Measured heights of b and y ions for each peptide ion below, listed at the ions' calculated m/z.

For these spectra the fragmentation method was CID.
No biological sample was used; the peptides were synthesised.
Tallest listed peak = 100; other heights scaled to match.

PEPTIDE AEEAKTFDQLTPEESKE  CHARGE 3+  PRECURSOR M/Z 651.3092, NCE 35
201.087 3 b(2)
276.155 2 y(2)
330.130 2 b(3)
359.666 26 y(6) 2+
363.187 4 y(3)
401.167 4 b(4)
410.190 11 y(7) 2+
466.732 1 y(8) 2+
492.230 4 y(4)
510.735 6 b(9) 2+
529.262 7 b(5)
530.761 3 y(9) 2+
567.277 17 b(10) 2+
588.275 3 y(10) 2+
617.801 49 b(11) 2+
621.273 4 y(5)
630.309 3 b(6)
712.333 2 y(12) 2+
718.325 100 y(6)
730.849 2 b(13) 2+
776.380 4 y(13) 2+
777.378 3 b(7)
795.370 6 b(14) 2+
811.899 7 y(14) 2+
819.373 30 y(7)
838.886 13 b(15) 2+
876.420 41 y(15) 2+
892.405 6 b(8)
902.934 36 b(16) 2+
932.457 5 y(8)
1020.463 8 b(9)
1133.547 6 b(10)
1234.595 13 b(11)

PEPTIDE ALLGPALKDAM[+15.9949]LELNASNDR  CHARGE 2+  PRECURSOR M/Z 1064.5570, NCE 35
491.221 25 y(4)
523.324 38 b(6)
562.258 25 y(5)
636.408 38 b(7)
676.301 38 y(6)
789.385 75 y(7)
879.530 75 b(9)
887.444 75 y(16) 2+
915.954 100 y(17) 2+
918.428 50 y(8)
950.567 25 b(10)
972.496 88 y(18) 2+
977.501 12 b(19) 2+
1029.038 25 y(19) 2+
1031.512 100 y(9)
1097.602 25 b(11)
1178.547 12 y(10)
1210.686 25 b(12)
1249.584 50 y(11)
1339.729 25 b(13)
1364.611 88 y(12)
1452.813 12 b(14)
1492.706 62 y(13)
1605.790 25 y(14)
1953.995 12 b(19)

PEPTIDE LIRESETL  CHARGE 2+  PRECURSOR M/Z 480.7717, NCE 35
227.175 12 b(2)
233.150 47 y(2)
300.179 2 b(5) 2+
362.192 3 y(3)
364.701 3 b(6) 2+
383.277 28 b(3)
415.224 86 b(7) 2+
424.230 6 y(7) 2+
449.224 9 y(4)
512.319 7 b(4)
578.267 7 y(5)
599.351 13 b(5)
728.394 91 b(6)
734.368 46 y(6)
829.441 100 b(7)
847.452 6 y(7)

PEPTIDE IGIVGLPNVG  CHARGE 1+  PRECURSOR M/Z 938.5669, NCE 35
386.203 47 y(4)
440.287 8 b(5)
499.287 3 y(5)
553.371 28 b(6)
556.309 5 y(6)
650.424 2 b(7)
655.377 6 y(7)
764.466 11 b(8)
825.483 1 y(9)
863.535 100 b(9)